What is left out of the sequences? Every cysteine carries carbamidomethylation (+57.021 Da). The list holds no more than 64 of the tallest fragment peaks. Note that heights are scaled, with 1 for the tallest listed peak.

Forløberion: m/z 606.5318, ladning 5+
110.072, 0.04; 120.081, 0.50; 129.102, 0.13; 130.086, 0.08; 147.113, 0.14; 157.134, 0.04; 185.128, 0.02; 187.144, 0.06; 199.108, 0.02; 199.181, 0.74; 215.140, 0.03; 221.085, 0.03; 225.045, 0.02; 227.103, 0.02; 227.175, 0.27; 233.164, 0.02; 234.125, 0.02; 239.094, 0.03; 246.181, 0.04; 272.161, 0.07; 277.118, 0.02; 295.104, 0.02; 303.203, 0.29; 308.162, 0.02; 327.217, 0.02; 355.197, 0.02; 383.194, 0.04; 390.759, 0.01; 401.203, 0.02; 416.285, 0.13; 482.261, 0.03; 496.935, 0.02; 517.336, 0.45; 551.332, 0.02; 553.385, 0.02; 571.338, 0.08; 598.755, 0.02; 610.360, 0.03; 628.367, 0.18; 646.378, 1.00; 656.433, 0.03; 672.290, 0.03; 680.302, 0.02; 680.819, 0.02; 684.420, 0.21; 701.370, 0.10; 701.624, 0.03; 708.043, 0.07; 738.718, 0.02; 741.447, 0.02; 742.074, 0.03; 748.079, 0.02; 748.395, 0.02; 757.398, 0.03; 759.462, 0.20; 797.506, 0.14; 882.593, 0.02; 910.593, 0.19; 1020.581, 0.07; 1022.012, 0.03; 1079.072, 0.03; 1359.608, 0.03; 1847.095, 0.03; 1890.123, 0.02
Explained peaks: 147.113 y1 +K; 246.181 y2 +V; 303.203 y3 +G; 416.285 y4 +I; 517.336 y5 +T; 646.378 y6 +E; 759.462 y7 +L; 1020.581 y9 +NF; 227.175 b2 +LL; 553.385 b5 +GLR; 797.506 b7 +PF; 910.593 b8 +I; 708.043 b18^3+; 129.102 y1-H2O; 130.086 y1-NH3; 628.367 y6-H2O; 741.447 y7-H2O; 199.181 a2; 882.593 a8; 187.144 int(TI-CO); 199.108 int(PE-CO); 215.140 int(TI); 227.103 int(PE); 272.161 int(TIG); 277.118 int(FE); 327.217 int(GLR); 355.197 int(PEK); 401.203 int(ETIG); 110.072 Imm-H; 120.081 Imm-F
Proposed peptide: LLGLRPFIPEKDSQHFENFLETIGVK isolated at M+1 - strong
PTMs: none
Calculated monoisotopic mass: 3026.6229 Da
Explained intensity: 81%
Protein match: Cerebral cavernous malformations 2 protein (CCM2, Q9BSQ5)
Position in protein: 350-375
Precursor neutral mass: 3027.623 Da (M+1 peak)

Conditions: The sample was prepared from Homo sapiens. The peptide ions were fragmented by HCD.